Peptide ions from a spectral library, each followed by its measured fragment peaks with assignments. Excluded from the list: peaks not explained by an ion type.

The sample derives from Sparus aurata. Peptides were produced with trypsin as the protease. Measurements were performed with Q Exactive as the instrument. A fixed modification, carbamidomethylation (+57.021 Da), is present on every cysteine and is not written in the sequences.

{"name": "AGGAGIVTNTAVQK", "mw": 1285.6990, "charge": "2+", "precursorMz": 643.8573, "peaks": [[101.071,29,"a2"],[129.066,20,"b2"],[129.102,26,"y1-H2O"],[130.086,19,"y1-NH3"],[147.113,22,"y1"],[186.087,75,"b3"],[257.161,26,"y2-H2O"],[258.145,30,"y2-NH3"],[275.171,19,"y2"],[286.150,20,"a5"],[314.146,51,"b5"],[374.240,21,"y3"],[409.221,19,"b6-H2O"],[660.365,26,"y6"],[761.413,60,"y7"],[860.482,100,"y8"],[1030.587,31,"y10"]]}
Estimated probability: 0.99

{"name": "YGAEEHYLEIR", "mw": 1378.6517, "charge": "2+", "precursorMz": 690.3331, "peaks": [[110.072,33,"imm H"],[129.066,20,"int GA"],[136.076,59,"imm Y"],[175.119,35,"y1"],[193.096,21,"a2"],[221.092,56,"b2"],[288.202,63,"y2"],[292.130,18,"b3"],[530.330,41,"y4"],[608.802,36,"y10(2+)"],[609.300,36,"y10(2+) iso1"],[687.268,19,"b6"],[693.392,100,"y5"],[830.449,79,"y6"],[959.489,44,"y7"]]}
Estimated probability: 0.99